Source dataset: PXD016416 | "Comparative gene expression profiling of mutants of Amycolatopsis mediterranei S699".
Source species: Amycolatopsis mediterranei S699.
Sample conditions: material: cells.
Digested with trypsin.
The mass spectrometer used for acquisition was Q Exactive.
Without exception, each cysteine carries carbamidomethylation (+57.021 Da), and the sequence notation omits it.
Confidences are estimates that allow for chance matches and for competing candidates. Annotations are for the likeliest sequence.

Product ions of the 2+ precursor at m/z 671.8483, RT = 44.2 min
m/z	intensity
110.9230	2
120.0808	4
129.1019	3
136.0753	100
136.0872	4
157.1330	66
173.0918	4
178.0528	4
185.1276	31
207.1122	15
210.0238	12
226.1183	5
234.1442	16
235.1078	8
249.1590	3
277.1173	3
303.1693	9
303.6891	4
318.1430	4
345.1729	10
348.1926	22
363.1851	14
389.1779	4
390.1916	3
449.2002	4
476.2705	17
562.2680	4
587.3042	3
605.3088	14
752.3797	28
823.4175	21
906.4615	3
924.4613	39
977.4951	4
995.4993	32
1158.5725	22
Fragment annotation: 120.0808 imm(F) | 129.1019 y1-H2O | 136.0753 imm(Y) | 157.1330 a2 | 173.0918 internal AT | 185.1276 b2 | 207.1122 internal YA-CO | 234.1442 y2 | 235.1078 internal YA | 277.1173 internal FE | 345.1729 y3-H2O | 348.1926 b3 | 363.1851 y3 | 449.2002 internal TAFE | 476.2705 y4 | 587.3042 y5-H2O | 605.3088 y5 | 752.3797 y6 | 823.4175 y7 | 906.4615 y8-H2O | 924.4613 y8 | 977.4951 y9-H2O | 995.4993 y9 | 1158.5725 y10
Ranking:
* ALYATAFEIESK	very strong, 99%
Precursor error: +0.3 ppm | Share of listed intensity explained: 89% | Bonds covered: 9 of 11 | From protein: Ribonucleoside-diphosphate reductase (RAM_14635, A0A9R0U8C9) | Observed mass: 1341.682 Da | Order taken from the database: A1-L2, S11-K12